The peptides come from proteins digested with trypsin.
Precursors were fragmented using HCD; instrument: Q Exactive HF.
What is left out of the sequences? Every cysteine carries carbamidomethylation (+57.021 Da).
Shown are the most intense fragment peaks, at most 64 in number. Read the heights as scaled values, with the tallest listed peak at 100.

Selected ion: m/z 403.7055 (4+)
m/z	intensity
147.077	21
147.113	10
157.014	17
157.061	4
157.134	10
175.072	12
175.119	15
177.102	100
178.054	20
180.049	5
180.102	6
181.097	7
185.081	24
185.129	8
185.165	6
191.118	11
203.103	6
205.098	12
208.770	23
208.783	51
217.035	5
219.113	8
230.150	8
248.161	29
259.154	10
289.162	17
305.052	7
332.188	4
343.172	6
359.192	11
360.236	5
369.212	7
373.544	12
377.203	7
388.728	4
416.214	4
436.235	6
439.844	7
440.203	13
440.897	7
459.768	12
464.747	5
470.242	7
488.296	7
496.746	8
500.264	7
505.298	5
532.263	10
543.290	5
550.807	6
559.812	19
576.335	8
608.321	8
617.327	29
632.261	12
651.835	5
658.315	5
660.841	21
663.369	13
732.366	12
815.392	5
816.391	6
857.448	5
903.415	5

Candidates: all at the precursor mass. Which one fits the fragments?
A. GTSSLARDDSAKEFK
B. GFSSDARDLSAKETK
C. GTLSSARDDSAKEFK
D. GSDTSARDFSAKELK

Answer: B

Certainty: 99%
Peak annotations:
147.077 int. SS-CO
147.113 y1
157.061 int. SS-H2O
175.072 int. SS
177.102 a2
180.102 y3-H2O^2
205.098 b2
230.150 y2-H2O
248.161 y2
332.188 y6^2
343.172 int. DAR
359.192 y3-H2O
373.544 y10^3
377.203 y3
388.728 y7^2
416.214 int. SAKE
440.897 y12^3
505.298 y4
550.807 y10-H2O^2
559.812 y10^2
576.335 y5
608.321 y11-H2O^2
617.327 y11^2
651.835 y12-H2O^2
660.841 y12^2
663.369 y6